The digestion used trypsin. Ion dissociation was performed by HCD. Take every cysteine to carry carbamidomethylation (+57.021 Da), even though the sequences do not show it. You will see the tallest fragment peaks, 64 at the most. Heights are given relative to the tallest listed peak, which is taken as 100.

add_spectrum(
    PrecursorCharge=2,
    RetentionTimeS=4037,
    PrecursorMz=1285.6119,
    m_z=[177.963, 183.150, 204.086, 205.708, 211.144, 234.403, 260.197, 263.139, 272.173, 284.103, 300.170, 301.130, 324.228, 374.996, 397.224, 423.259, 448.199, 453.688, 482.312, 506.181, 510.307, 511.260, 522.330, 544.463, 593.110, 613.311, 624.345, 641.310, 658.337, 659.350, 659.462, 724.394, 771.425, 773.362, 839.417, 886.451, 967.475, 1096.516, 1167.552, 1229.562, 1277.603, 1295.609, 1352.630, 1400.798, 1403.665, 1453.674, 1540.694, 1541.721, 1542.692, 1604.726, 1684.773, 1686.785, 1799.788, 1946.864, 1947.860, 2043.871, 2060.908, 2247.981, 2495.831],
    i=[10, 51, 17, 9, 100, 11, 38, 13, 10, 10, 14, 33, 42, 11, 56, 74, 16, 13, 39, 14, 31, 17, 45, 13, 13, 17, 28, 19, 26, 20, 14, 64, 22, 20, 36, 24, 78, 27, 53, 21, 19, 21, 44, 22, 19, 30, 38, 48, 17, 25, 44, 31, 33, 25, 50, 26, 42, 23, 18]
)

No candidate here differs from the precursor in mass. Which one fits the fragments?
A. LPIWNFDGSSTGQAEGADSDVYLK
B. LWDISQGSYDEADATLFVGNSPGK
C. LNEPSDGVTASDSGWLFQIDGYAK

A (LPIWNFDGSSTGQAEGADSDVYLK).

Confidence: 99%
Interpreted peaks:
- 260.197: y2
- 423.259: y3
- 522.330: y4
- 724.394: y6
- 839.417: y7
- 967.475: y9
- 1096.516: y10
- 1167.552: y11
- 1295.609: y12
- 1352.630: y13
- 1453.674: y14
- 1540.694: y15
- 1684.773: y17
- 1799.788: y18
- 1946.864: y19
- 2060.908: y20
- 211.144: b2
- 324.228: b3
- 510.307: b4
- 624.345: b5
- 771.425: b6
- 886.451: b7
- 1403.665: b13
- 1277.603: y12-18
- 2043.871: y20-17
- 183.150: a2
- 482.312: a4
- 263.139: VY internal
- 300.170: IW internal
- 301.130: WN internal
- 397.224: PIW internal
- 448.199: WNF internal
- 658.337: PIWNF internal
- 773.362: PIWNFD internal
- 1947.860: y19 iso1